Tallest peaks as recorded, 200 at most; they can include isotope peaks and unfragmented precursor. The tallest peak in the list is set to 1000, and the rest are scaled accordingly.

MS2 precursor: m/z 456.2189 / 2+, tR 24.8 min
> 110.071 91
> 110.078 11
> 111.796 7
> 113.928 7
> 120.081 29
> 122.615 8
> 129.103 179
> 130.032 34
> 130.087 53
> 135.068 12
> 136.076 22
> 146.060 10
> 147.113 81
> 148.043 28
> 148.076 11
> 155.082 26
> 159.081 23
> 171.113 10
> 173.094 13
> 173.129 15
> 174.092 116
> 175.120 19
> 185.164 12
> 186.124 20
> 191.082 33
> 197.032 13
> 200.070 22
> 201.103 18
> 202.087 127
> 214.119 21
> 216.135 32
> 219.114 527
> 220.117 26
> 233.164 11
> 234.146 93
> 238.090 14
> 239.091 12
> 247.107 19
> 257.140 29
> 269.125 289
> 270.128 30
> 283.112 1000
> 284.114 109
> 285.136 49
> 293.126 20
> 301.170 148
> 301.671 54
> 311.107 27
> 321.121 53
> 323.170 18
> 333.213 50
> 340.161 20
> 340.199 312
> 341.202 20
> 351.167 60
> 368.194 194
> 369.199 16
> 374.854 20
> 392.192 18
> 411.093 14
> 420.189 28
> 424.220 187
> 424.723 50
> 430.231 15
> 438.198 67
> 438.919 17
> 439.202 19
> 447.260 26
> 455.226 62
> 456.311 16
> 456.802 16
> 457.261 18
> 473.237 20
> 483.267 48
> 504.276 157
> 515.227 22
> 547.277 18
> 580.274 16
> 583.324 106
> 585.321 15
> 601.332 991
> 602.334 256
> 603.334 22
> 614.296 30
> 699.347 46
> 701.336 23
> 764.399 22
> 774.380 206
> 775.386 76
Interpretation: M[Oxidation]YPGNVSK, probability 99%
PTMs: oxidation on M1
Chemical formula: C39H62N10O13S
Monoisotopic mass: 910.4219 Da
Share of listed intensity explained: 63%
Bond coverage: 7 of 7
Protein: DNA polymerase subunit gamma-2 (POLG2, Q9UHN1)
Protein's organism: Homo sapiens
Residues the ladder does not order: none
Fragment ions:
m/z 147.113: y1
m/z 234.146: y2
m/z 333.213: y3
m/z 447.260: y4
m/z 504.276: y5
m/z 601.332: y6
m/z 301.170: y6^2
m/z 764.399: y7
m/z 311.107: b2
m/z 129.103: y1-H2O
m/z 130.087: y1-NH3
m/z 216.135: y2-H2O
m/z 430.231: y4-NH3
m/z 583.324: y6-H2O
m/z 247.107: b2-CH4SO
m/z 515.227: b5-CH4SO
m/z 614.296: b6-CH4SO
m/z 283.112: a2
m/z 424.220: parent-CH4SO^2
m/z 155.082: internal PG
m/z 186.124: internal NV-CO
m/z 214.119: internal NV
m/z 269.125: internal PGN
m/z 368.194: internal PGNV
m/z 455.226: internal PGNVS
m/z 136.076: imm Y
m/z 270.128: internal PGN 13C
m/z 284.114: a2 13C
m/z 301.671: y6^2 13C
m/z 369.199: internal PGNV 13C
m/z 424.723: parent-CH4SO^2 13C
m/z 602.334: y6 13C
m/z 603.334: y6 13C2

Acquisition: The specimen is from Homo sapiens. Method used for fragmentation: HCD.